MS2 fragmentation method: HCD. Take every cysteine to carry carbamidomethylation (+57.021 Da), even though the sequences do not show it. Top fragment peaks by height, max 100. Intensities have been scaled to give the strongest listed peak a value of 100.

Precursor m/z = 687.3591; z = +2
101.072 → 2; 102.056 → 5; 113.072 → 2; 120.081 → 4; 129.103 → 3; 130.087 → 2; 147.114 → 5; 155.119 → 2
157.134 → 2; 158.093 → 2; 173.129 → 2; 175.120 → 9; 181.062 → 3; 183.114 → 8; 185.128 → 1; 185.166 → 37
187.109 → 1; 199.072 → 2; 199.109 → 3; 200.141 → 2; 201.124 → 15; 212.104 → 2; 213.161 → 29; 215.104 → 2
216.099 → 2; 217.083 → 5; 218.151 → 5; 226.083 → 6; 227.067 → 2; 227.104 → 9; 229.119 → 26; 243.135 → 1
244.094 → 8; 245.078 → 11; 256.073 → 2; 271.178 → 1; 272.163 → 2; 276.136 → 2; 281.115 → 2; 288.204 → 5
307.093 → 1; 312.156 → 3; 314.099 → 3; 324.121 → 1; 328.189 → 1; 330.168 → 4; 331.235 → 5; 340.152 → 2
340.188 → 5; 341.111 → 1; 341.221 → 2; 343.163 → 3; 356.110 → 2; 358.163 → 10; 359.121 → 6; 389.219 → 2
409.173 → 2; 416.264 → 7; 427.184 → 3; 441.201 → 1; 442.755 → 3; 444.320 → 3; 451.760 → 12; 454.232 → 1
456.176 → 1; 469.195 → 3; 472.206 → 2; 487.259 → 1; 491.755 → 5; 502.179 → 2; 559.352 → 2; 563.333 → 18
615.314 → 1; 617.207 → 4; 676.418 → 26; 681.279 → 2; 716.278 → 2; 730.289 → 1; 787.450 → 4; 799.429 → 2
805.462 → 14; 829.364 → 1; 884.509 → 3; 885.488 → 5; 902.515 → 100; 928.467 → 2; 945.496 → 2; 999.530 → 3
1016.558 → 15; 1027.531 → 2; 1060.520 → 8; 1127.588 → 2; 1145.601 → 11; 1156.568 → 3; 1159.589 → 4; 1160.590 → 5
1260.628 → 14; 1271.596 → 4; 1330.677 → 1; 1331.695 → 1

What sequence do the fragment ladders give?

With a charge of 2+, the precursor at m/z 687.3591 amounts to 1372.704 Da as a neutral molecule.

Stepping through the y ions from the C-terminus, beginning from water plus a proton (19.018):
y1 175.120: +156.102 = R
y2 288.204: +113.084 = L/I
y3 416.264: +128.060 = Q
y4 563.333: +147.069 = F
y5 676.418: +113.085 = L/I
y6 805.462: +129.044 = E
y7 902.515: +97.053 = P
y8 1016.558: +114.043 = N
y9 1145.601: +129.043 = E
y10 1260.628: +115.027 = D
Intact peptide (MH+) less the final y ion: 113.08 = L/I

b series, N-terminal residue first, counted from a proton (1.007):
b2 229.119: +228.112 = a mass that would fit D + L/I, or E + V, or M + P
b3 358.163: +129.044 = E
b4 472.206: +114.043 = N

Match = IDENPELFQLR, mass (calc.) = 1372.699 Da. Telling L from I takes more than these masses.

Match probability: 99%
Fragment assignments: y7 at 902.515, b2 at 229.119, y5 at 676.418, y4 at 563.333, y8 at 1016.558, a2 at 201.124, y6 at 805.462, y10 at 1260.628, y7^2 at 451.760, y9 at 1145.601, int. DE at 245.078, b3 at 358.163, y1 at 175.120, int. PE at 227.104, int. EN at 244.094, y3 at 416.264, int. DEN at 359.121, int. EN-H2O at 226.083, int. DE-CO at 217.083, int. PEL at 340.188, y2 at 288.204, imm(E) at 102.056, y7-NH3 at 885.488, imm(F) at 120.081, y6-H2O at 787.450, a3 at 330.168, int. PE-CO at 199.109, y8-NH3 at 999.530, y7-H2O^2 at 442.755, y7-H2O at 884.509, b4 at 472.206, b3-H2O at 340.152, imm(Q) at 101.072, int. EN-CO at 216.099, y9-H2O at 1127.588, int. DE-H2O at 227.067, int. LFQ at 389.219, int. FQ at 276.136, y1-NH3 at 158.093, int. NP at 212.104, b6-NH3 at 681.279, int. EL at 243.135, y2-NH3 at 271.178, int. PELFQ at 615.314, int. DEN-H2O at 341.111, int. NPEL at 454.232, int. DENP at 456.176, int. PELF at 487.259